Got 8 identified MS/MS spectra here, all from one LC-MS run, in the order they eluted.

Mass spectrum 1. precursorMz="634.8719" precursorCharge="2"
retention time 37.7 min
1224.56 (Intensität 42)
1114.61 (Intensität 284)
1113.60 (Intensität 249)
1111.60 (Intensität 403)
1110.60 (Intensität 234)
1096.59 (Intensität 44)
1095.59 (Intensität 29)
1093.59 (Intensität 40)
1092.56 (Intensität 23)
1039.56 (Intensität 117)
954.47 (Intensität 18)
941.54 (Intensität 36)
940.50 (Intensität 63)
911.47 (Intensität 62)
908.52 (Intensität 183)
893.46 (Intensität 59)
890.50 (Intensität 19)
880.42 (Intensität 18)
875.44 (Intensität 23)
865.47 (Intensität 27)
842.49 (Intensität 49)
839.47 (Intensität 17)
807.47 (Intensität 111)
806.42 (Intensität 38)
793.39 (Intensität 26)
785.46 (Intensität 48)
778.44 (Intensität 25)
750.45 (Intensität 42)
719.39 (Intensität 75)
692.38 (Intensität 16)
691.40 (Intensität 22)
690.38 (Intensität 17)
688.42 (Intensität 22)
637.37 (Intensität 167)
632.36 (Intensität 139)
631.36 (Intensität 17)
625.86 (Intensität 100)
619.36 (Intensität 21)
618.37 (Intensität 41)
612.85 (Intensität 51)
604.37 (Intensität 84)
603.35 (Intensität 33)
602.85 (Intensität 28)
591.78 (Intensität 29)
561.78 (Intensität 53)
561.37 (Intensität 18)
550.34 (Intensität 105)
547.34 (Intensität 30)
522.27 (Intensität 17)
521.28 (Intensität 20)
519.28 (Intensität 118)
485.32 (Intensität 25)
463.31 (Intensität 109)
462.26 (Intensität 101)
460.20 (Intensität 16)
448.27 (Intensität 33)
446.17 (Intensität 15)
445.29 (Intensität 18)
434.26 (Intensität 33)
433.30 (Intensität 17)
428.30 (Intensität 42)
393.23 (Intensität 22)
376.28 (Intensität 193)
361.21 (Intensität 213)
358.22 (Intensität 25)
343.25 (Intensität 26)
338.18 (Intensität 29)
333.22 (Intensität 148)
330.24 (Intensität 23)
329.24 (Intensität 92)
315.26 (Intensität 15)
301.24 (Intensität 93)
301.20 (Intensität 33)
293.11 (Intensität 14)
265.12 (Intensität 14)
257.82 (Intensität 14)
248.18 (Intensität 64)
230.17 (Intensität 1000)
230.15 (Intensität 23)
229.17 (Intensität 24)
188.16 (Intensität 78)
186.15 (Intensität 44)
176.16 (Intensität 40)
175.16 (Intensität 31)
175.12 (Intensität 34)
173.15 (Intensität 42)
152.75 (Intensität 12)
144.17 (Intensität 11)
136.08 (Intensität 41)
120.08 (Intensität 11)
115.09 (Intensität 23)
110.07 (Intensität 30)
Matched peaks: 230.17 (whole tag); 333.22 (a1); 361.21 (b1); 376.28 (y1); 434.26 (a2); 445.29 (y2-H2O); 462.26 (b2); 463.31 (y2); 519.28 (b3); 550.34 (y3); 604.37 (a4); 619.36 (y4-H2O); 625.86 (prec-H2O(2+)); 632.36 (b4); 637.37 (y4); 691.40 (a5); 719.39 (b5); 750.45 (y5); 806.42 (b6); 807.47 (y6); 875.44 (b7-H2O); 893.46 (b7); 908.52 (y7)
Assignment: [TMT6plex]-MTGLSSSK[TMT6plex], probable, 90%
Modifications: a TMT 6/10/11-plex tag on the N-terminus and a TMT 6/10/11-plex tag on K8; Chemical formula: C48[13C]8H99N11[15N]2O17S; Backbone bonds with an ion: 7 of 7; Peptide ends: one end was not made by the enzyme; Order not fixed by the main ion series: none

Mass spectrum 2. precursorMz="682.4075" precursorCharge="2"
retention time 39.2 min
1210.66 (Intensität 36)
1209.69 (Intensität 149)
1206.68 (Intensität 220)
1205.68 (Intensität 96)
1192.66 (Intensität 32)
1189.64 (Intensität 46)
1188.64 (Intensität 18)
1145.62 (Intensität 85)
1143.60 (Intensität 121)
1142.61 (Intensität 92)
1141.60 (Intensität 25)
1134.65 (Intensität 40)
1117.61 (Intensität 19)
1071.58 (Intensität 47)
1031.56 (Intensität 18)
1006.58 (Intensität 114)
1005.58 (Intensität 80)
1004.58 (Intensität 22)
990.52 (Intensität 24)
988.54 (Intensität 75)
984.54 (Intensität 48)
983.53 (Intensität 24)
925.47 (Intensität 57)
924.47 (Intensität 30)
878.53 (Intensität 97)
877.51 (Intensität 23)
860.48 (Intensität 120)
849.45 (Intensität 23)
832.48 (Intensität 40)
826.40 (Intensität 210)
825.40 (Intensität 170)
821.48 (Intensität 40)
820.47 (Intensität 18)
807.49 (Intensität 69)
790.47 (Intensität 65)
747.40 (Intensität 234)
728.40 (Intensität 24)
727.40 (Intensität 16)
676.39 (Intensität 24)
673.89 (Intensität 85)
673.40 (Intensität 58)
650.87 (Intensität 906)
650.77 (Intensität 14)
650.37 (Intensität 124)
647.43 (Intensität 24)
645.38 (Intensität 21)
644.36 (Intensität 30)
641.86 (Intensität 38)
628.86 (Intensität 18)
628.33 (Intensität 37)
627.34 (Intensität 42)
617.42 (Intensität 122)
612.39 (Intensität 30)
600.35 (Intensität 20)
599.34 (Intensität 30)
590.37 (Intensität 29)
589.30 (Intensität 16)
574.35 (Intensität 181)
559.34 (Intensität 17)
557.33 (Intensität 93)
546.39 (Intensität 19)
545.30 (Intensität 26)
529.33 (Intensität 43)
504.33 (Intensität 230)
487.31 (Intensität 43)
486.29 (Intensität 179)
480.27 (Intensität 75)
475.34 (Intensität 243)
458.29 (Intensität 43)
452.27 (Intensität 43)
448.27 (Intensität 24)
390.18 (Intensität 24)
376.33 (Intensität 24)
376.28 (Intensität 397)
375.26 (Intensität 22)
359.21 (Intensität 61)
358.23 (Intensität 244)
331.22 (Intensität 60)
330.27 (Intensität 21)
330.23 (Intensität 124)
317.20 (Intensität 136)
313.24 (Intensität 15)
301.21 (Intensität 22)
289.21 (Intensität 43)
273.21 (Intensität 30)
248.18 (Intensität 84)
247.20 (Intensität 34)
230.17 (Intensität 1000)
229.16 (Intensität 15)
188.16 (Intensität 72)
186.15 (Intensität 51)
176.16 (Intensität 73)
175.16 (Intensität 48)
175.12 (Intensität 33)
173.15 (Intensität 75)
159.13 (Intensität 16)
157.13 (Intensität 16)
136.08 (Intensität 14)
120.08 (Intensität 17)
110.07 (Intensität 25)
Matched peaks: 230.17 (whole tag); 330.23 (a1); 358.23 (b1); 376.28 (y1); 390.18 (int QAW[Trp->Kynurenin]); 458.29 (a2); 486.29 (b2); 487.31 (y2-NH3); 504.33 (y2); 529.33 (a3); 557.33 (b3); 617.42 (y3); 673.40 (prec-H2O(2+)); 673.89 (prec-NH3(2+)); 747.40 (b4); 790.47 (y4-NH3); 807.49 (y4); 832.48 (a5); 860.48 (b5); 878.53 (y5); 988.54 (b6)
Assignment: [TMT6plex]-QQAW[Trp->Kynurenin]IQK[TMT6plex], probable, 90%
Modifications: a TMT 6/10/11-plex tag on the N-terminus, oxidation to kynurenine on W4 and a TMT 6/10/11-plex tag on K7; Chemical formula: C56[13C]8H104N14[15N]2O16; Backbone bonds with an ion: 6 of 6; Order not fixed by the main ion series: none

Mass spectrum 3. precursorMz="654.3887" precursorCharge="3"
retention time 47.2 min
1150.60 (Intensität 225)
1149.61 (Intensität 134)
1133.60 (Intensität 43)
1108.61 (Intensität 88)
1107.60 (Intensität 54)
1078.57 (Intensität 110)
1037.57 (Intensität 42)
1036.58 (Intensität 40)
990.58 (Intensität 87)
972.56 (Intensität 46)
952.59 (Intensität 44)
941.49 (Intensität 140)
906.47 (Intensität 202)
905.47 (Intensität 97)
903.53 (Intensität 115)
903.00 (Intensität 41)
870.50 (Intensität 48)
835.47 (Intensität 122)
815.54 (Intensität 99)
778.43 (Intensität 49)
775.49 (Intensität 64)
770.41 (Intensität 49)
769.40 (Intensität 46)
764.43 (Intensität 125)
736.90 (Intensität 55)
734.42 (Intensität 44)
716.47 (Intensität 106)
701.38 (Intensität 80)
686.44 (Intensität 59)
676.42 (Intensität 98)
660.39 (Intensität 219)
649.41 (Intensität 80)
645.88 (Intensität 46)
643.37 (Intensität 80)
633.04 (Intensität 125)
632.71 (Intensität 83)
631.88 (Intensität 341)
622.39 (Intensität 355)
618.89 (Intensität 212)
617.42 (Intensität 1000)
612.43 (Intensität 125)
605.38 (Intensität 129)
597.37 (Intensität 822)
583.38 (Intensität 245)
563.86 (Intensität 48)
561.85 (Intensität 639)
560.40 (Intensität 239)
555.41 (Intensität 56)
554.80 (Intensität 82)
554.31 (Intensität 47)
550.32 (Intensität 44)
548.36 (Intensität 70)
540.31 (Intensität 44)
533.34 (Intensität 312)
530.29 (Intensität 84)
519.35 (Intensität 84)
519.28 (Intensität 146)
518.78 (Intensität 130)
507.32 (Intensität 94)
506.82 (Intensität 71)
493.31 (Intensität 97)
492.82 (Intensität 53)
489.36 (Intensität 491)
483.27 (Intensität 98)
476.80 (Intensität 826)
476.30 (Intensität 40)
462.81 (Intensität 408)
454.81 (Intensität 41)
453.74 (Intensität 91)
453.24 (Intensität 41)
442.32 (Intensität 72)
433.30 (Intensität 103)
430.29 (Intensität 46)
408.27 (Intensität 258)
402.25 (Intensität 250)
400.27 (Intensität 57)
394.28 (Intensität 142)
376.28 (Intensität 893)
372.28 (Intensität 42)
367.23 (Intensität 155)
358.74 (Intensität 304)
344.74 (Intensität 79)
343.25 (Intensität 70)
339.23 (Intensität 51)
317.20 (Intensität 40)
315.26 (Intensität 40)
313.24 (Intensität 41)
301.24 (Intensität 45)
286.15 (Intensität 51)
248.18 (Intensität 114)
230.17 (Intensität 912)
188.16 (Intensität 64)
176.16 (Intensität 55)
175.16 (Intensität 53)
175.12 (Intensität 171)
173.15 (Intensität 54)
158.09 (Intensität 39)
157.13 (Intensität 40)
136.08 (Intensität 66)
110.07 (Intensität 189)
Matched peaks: 110.07 (immonium H); 230.17 (whole tag); 358.74 (b2(2+)); 376.28 (y1); 408.27 (b3(2+)); 476.80 (b4(2+)); 489.36 (y2); 533.34 (b5(2+)); 560.40 (y3); 561.85 (b6(2+)); 597.37 (b7(2+)); 617.42 (y4); 701.38 (b9(2+)); 716.47 (b2); 736.90 (b10(2+)); 815.54 (b3)
Assignment: [TMT6plex]-K[TMT6plex]EVHLGAC[Trioxidation]GALK[TMT6plex], probable, 90%
Modifications: a TMT 6/10/11-plex tag on the N-terminus, a TMT 6/10/11-plex tag on K1, trioxidation on C8 and a TMT 6/10/11-plex tag on K12; Chemical formula: C77[13C]12H152N19[15N]3O24S; Backbone bonds with an ion: 10 of 11; Order not fixed by the main ion series: K1-E2

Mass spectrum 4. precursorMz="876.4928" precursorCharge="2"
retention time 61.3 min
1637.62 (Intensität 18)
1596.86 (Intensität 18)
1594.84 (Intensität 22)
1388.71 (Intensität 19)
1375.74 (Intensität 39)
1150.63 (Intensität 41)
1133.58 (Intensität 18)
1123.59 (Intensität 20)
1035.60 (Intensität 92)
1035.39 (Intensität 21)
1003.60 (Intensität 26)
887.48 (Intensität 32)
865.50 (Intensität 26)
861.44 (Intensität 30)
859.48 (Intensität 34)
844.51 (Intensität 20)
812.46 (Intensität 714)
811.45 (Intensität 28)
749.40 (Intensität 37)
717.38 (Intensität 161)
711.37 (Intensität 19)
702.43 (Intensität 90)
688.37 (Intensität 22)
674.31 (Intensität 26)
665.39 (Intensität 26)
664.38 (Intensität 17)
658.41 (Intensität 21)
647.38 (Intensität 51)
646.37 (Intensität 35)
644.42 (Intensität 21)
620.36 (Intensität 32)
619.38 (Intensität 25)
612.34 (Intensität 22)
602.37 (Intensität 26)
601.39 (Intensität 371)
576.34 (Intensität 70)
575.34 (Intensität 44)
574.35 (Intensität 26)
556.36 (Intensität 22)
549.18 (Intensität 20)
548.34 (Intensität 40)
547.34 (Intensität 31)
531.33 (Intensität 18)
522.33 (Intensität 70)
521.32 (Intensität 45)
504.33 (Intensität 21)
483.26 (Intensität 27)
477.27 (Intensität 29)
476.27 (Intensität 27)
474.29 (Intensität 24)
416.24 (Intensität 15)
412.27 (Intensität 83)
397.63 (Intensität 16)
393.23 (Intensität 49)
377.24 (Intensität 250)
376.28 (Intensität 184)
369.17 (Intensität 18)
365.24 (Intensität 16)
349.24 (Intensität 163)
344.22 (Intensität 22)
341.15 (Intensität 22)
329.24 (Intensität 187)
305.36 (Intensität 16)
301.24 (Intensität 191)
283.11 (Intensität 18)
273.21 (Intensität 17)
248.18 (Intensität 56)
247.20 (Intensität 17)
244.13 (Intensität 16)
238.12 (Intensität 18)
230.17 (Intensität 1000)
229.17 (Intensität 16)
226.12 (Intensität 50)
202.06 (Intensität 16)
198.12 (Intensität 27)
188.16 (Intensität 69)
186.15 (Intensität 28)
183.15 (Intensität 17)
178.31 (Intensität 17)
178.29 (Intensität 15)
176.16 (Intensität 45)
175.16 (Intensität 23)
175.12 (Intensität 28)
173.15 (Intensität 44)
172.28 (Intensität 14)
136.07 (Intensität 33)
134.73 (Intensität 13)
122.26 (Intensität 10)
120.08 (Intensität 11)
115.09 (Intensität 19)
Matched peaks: 120.08 (immonium F); 136.07 (immonium Y); 230.17 (whole tag); 341.15 (int PQN[Deamidated]); 349.24 (a1); 376.28 (y1); 377.24 (b1); 474.29 (b2); 504.33 (y2); 574.35 (a3); 601.39 (y3); 674.31 (int PQN[Deamidated]GLY); 702.43 (y4); 717.38 (b4); 865.50 (y5); 887.48 (b6); 1035.60 (y7); 1133.58 (b8-H2O); 1150.63 (y8); 1375.74 (y10)
Assignment: [TMT6plex]-FPQN[Deamidated]GLYTPQK[TMT6plex], secure, 99%
Modifications: a TMT 6/10/11-plex tag on the N-terminus, deamidation on N4 and a TMT 6/10/11-plex tag on K11; Chemical formula: C76[13C]8H128N16[15N]2O22; Backbone bonds with an ion: 9 of 10; Order not fixed by the main ion series: G5-L6

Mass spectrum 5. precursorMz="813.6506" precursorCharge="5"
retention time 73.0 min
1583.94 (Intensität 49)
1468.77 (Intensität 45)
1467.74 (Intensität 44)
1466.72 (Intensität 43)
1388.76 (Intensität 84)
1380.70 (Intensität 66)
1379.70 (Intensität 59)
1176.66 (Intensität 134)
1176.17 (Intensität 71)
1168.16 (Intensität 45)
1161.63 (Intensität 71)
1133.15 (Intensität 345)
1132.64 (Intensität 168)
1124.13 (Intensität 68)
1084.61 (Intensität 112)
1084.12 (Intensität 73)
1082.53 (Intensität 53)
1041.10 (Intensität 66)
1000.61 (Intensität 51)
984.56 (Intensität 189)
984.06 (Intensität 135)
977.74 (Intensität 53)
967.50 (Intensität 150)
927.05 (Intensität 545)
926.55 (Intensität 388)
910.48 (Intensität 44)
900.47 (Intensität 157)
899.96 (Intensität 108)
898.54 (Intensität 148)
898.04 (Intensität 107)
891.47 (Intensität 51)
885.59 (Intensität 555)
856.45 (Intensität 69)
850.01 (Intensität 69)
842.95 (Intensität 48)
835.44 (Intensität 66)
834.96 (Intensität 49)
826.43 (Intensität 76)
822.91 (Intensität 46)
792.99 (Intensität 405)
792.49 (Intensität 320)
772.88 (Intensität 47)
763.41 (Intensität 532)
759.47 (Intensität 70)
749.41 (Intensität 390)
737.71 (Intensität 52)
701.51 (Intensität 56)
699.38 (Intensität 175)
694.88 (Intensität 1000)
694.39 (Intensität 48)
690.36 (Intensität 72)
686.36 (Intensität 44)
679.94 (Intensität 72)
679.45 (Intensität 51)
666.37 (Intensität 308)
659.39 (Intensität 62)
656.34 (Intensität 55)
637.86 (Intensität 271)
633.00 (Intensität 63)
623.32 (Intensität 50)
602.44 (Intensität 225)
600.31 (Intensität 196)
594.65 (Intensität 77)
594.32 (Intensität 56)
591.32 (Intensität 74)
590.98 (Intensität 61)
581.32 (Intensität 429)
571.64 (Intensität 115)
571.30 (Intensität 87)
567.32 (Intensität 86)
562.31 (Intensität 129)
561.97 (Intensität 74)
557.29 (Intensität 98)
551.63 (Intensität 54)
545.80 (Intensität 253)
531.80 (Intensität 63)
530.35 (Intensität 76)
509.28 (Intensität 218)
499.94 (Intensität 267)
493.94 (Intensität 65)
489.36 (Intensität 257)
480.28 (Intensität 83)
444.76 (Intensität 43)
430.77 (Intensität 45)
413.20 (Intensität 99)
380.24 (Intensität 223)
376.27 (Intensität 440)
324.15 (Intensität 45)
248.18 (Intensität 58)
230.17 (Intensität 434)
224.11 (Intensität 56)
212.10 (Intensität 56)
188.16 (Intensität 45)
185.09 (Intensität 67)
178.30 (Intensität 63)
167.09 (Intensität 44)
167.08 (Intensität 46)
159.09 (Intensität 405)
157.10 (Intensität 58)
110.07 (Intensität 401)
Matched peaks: 110.07 (immonium H); 157.10 (int SP-CO); 159.09 (immonium W); 185.09 (int SP); 230.17 (whole tag); 324.15 (int HW); 376.27 (y1); 380.24 (b3(2+)); 413.20 (int PSLD); 444.76 (b4(2+)); 480.28 (b5(2+)); 489.36 (y2); 509.28 (b11(3+)); 545.80 (b6(2+)); 571.30 (b12(3+)); 571.64 (b12(3+) M+1); 581.32 (b7(2+)); 600.31 (b13(3+)); 602.44 (y3); 637.86 (b8(2+)); 666.37 (b9(2+)); 679.45 (y8(2+)); 694.88 (b10(2+)); 699.38 (int DPEK[TMT6plex]); 701.51 (y4); 737.71 (b17(3+)); 759.47 (b3); 763.41 (b11(2+)); 792.49 (y10(2+)); 792.99 (y10(2+) M+1); 850.01 (y11(2+)); 856.45 (b12(2+)); 885.59 (y6); 898.54 (y12(2+)); 899.96 (b13(2+)); 900.47 (b13(2+) M+1); 927.05 (y13(2+)); 984.56 (y14(2+)); 1000.61 (y7); 1041.10 (y15(2+)); 1084.61 (y16(2+)); 1124.13 (y17-H2O(2+)); 1133.15 (y17(2+)); 1161.63 (b7); 1176.66 (y18(2+)); 1388.76 (b10)
Assignment: [TMT6plex]-GK[TMT6plex]DEAMAIGGHWSPSLDGPDPEK[TMT6plex]DPSVLIK[TMT6plex] isolated at M+1, probable, 90%
Modifications: a TMT 6/10/11-plex tag on the N-terminus, a TMT 6/10/11-plex tag on K2, a TMT 6/10/11-plex tag on K23 and a TMT 6/10/11-plex tag on K30; Chemical formula: C170[13C]16H296N40[15N]4O54S; Backbone bonds with an ion: 25 of 29; Order not fixed by the main ion series: G1-D3, P21-E22, P25-S26

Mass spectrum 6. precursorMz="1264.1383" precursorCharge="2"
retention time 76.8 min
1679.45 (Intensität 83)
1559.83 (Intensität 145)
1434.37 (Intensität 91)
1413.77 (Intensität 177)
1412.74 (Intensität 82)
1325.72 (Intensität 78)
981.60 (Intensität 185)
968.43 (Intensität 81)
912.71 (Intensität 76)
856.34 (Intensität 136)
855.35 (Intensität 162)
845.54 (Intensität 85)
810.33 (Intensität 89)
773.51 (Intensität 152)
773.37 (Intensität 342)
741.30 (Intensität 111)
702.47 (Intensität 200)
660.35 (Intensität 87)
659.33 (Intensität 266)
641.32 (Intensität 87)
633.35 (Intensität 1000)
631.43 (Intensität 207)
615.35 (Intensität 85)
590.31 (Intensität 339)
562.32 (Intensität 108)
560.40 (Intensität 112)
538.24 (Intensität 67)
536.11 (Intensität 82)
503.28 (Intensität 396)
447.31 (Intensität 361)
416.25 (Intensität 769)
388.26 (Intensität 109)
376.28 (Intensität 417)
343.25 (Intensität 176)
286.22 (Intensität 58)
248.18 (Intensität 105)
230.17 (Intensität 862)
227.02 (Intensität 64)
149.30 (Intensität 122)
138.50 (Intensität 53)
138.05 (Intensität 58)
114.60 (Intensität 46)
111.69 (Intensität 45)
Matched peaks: 230.17 (whole tag); 376.28 (y1); 388.26 (a1); 416.25 (b1); 447.31 (y2); 503.28 (b2); 560.40 (y3); 562.32 (a3); 590.31 (b3); 631.43 (y4); 702.47 (y5); 741.30 (b4); 773.51 (y6); 855.35 (b5); 968.43 (b6); 981.60 (y8); 1559.83 (y13)
Assignment: [TMT6plex]-WSSC[Trioxidation]NIFSTQDHAAAAIAK[TMT6plex], probable, 90%
Modifications: a TMT 6/10/11-plex tag on the N-terminus, trioxidation on C4 and a TMT 6/10/11-plex tag on K19; Chemical formula: C104[13C]8H173N27[15N]2O35S; Backbone bonds with an ion: 13 of 18; Order not fixed by the main ion series: F7-D11, H12-A13

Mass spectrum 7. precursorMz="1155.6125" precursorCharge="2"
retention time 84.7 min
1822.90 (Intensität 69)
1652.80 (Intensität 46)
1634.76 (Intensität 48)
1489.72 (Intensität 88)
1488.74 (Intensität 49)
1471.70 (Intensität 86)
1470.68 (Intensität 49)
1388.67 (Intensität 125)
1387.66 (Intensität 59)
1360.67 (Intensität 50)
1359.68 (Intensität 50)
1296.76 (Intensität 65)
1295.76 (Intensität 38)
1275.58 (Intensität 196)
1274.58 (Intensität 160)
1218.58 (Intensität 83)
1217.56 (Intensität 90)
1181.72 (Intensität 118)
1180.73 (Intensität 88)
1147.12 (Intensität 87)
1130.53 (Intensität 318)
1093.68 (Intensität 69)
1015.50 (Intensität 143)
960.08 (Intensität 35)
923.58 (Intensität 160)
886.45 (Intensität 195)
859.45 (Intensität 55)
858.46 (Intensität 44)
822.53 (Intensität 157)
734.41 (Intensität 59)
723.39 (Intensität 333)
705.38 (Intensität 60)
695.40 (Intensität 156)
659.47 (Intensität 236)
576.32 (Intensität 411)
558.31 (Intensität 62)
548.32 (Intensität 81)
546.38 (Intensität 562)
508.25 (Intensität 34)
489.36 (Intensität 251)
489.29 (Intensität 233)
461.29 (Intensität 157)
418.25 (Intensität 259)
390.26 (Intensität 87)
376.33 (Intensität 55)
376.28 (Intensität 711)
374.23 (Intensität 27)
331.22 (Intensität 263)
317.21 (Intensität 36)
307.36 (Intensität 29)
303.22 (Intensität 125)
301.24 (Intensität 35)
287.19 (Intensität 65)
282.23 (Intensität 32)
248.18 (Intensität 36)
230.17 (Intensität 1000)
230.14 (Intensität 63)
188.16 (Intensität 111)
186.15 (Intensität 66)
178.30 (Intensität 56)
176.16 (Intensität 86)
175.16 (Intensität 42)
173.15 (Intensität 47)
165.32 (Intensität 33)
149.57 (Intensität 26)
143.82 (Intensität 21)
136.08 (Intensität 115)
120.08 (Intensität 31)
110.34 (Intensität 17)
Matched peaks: 120.08 (immonium F); 136.08 (immonium Y); 230.17 (whole tag); 303.22 (a1); 331.22 (b1); 376.28 (y1); 390.26 (a2); 418.25 (b2); 461.29 (a3); 489.29 (b3); 489.36 (y2); 546.38 (y3); 548.32 (a4); 558.31 (b4-H2O); 576.32 (b4); 659.47 (y4); 695.40 (a5); 705.38 (b5-H2O); 723.39 (b5); 822.53 (y5); 858.46 (a6); 859.45 (y13-NH3(2+)); 886.45 (b6); 923.58 (y6); 1015.50 (b7); 1093.68 (y8); 1130.53 (b8); 1147.12 (prec-NH3(2+)); 1180.73 (y9); 1217.56 (b9); 1274.58 (b10); 1275.58 (b10 M+1); 1295.76 (y10); 1387.66 (b11); 1470.68 (b12-H2O); 1471.70 (b12-H2O M+1)
Assignment: [TMT6plex]-TSASFYEDSGITYLGIK[TMT6plex], secure, 99%
Modifications: a TMT 6/10/11-plex tag on the N-terminus and a TMT 6/10/11-plex tag on K17; Chemical formula: C100[13C]8H166N20[15N]2O33; Backbone bonds with an ion: 16 of 16; Peptide ends: one end was not made by the enzyme; Order not fixed by the main ion series: none

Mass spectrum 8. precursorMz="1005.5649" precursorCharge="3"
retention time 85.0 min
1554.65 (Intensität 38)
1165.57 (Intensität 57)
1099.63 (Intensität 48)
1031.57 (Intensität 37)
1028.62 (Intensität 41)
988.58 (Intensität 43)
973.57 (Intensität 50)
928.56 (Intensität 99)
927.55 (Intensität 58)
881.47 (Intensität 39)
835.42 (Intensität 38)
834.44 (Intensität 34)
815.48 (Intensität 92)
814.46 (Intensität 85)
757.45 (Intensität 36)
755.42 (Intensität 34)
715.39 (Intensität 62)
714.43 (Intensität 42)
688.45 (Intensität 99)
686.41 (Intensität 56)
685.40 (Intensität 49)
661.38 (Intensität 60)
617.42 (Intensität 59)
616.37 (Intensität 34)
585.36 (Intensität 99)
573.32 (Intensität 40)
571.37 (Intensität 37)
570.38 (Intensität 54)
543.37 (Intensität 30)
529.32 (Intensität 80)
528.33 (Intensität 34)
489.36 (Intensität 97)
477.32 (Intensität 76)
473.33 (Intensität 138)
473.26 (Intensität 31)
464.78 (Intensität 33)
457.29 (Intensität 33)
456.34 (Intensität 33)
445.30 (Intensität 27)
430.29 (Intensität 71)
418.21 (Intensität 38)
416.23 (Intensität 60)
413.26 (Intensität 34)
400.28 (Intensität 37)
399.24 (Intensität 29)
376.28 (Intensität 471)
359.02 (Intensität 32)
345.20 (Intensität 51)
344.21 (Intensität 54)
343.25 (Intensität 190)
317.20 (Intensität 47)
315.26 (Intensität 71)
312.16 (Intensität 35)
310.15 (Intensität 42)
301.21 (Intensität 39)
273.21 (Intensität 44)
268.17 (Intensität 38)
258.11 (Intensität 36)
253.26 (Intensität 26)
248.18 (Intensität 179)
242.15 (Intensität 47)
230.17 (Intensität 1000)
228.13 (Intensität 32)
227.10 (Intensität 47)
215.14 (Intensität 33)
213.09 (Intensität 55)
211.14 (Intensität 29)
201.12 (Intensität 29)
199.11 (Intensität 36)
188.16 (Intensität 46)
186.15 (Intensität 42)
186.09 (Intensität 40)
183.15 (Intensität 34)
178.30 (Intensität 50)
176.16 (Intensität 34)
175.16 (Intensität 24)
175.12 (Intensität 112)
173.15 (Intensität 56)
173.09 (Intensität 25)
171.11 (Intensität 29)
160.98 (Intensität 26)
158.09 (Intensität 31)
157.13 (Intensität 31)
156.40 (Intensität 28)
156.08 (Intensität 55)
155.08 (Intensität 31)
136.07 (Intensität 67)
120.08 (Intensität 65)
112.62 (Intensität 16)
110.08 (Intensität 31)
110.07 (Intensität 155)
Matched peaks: 110.07 (immonium H); 136.07 (immonium Y); 230.17 (whole tag); 344.21 (b1); 376.28 (y1); 413.26 (y5(2+)); 457.29 (b2); 489.36 (y2); 585.36 (b3); 617.42 (y3); 686.41 (b4); 688.45 (y4); 814.46 (b5); 927.55 (b6); 988.58 (y6); 1099.63 (b8)
Assignment: [TMT6plex]-NLQTQLTALQEEGTLGVYHAQLK[TMT6plex] isolated at M+1, secure, 99%
Modifications: a TMT 6/10/11-plex tag on the N-terminus and a TMT 6/10/11-plex tag on K23; Chemical formula: C128[13C]8H223N33[15N]2O41; Backbone bonds with an ion: 13 of 22; Order not fixed by the main ion series: T7-A8, L9-V17

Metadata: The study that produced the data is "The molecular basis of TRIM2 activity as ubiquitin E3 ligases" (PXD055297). Organisms in this study: Homo sapiens and Mus musculus. The study identifies ubiquitination substrates of the E3 ligase TRIM2 with ubiquitin-specific proximity labelling and TMT proteomics in transfected HEK293-T cells, maps TMEM106B ubiquitination sites and interactors, and profiles the full proteome of wild type versus TRIM2/TRIM3 double knockout mouse stem cell-derived neurons. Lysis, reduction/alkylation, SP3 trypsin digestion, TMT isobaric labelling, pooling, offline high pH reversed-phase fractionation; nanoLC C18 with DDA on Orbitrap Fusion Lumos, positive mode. Recorded for this sample: method: TMT isobaric labelling, high pH reversed-phase fractionation, nanoLC-MS/MS DDA; fraction: fraction 3. Digestion: trypsin. The fragmentation method was HCD.